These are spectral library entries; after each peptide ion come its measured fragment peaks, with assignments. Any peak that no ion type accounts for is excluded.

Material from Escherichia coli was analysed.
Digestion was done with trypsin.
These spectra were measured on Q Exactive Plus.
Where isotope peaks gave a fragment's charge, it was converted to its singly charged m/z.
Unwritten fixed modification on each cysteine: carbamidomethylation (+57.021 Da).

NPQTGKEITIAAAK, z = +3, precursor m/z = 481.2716
129.103 ... 100 = y1-H2O, 130.087 ... 20 = y1-NH3, 147.113 ... 29 = y1, 218.151 ... 12 = y2, 360.225 ... 44 = y4, 473.309 ... 41 = y5,
551.828 ... 37 = y11²⁺, 574.355 ... 68 = y6, 607.347 ... 31 = y12-NH3²⁺, 664.384 ... 8 = y13²⁺, 687.445 ... 8 = y7, 1327.761 ... 86 = y13
Reliability: 0.99

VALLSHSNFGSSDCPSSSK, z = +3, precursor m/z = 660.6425
110.072 ... 13 = imm(H), 120.081 ... 29 = imm(F), 129.102 ... 5 = y1-H2O, 133.043 ... 4 = imm(C(cam)), 143.118 ... 58 = a2, 147.113 ... 3 = y1,
171.113 ... 64 = b2, 225.098 ... 9 = internal SH, 234.145 ... 7 = y2, 284.197 ... 18 = b3, 321.175 ... 8 = y3, 408.209 ... 3 = y4,
505.262 ... 50 = y5, 665.290 ... 36 = y6, 780.315 ... 22 = y7, 804.435 ... 5 = b8-H2O, 822.455 ... 16 = b8, 867.353 ... 36 = y8,
896.404 ... 12 = y17-H2O²⁺, 941.517 ... 10 = a9, 954.379 ... 26 = y9, 969.509 ... 9 = b9, 993.385 ... 4 = y10-H2O, 1011.399 ... 42 = y10,
1026.531 ... 6 = b10, 1158.457 ... 9 = y11, 1272.508 ... 5 = y12, 1359.540 ... 17 = y13, 1496.610 ... 19 = y14, 1565.622 ... 16 = y15-H2O,
1583.641 ... 31 = y15, 1678.695 ... 15 = y16-H2O, 1696.721 ... 38 = y16, 1792.782 ... 28 = y17-NH3, 1809.805 ... 100 = y17, 1862.817 ... 22 = y18-H2O,
1880.834 ... 78 = y18
Reliability: 0.99

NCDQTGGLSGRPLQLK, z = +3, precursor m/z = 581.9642
129.102 ... 9 = y1-H2O, 130.086 ... 6 = y1-NH3, 133.043 ... 4 = imm(C(cam)), 147.113 ... 9 = y1, 247.085 ... 6 = a2, 258.053 ... 6 = b2-NH3,
260.196 ... 5 = y2, 275.080 ... 21 = b2, 390.110 ... 4 = b3, 598.389 ... 4 = y5, 898.543 ... 8 = y8, 1068.646 ... 10 = y10,
1125.672 ... 67 = y11, 1226.717 ... 69 = y12, 1337.753 ... 37 = y13-NH3, 1354.779 ... 35 = y13, 1451.782 ... 12 = y14-H2O, 1469.803 ... 100 = y14,
1629.826 ... 22 = y15
Reliability: 0.99

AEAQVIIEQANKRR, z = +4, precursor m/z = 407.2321
101.071 ... 1 = imm(Q), 102.055 ... 4 = imm(E), 173.092 ... 8 = a2, 175.119 ... 4 = y1, 183.077 ... 3 = b2-H2O, 200.103 ... 9 = internal AQ,
201.087 ... 11 = b2, 272.124 ... 3 = b3, 299.171 ... 2 = internal AQV, 371.191 ... 2 = internal IEQ, 400.182 ... 8 = b4, 442.246 ... 4 = y7-H2O²⁺,
482.225 ... 1 = b5-NH3, 612.334 ... 1 = b6, 755.428 ... 3 = y6-NH3, 772.455 ... 12 = y6, 901.496 ... 36 = y7, 1014.581 ... 100 = y8,
1110.644 ... 2 = y9-NH3, 1127.665 ... 33 = y9, 1226.734 ... 25 = y10, 1336.781 ... 2 = y11-H2O, 1337.764 ... 4 = y11-NH3, 1354.789 ... 2 = y11
Reliability: 0.99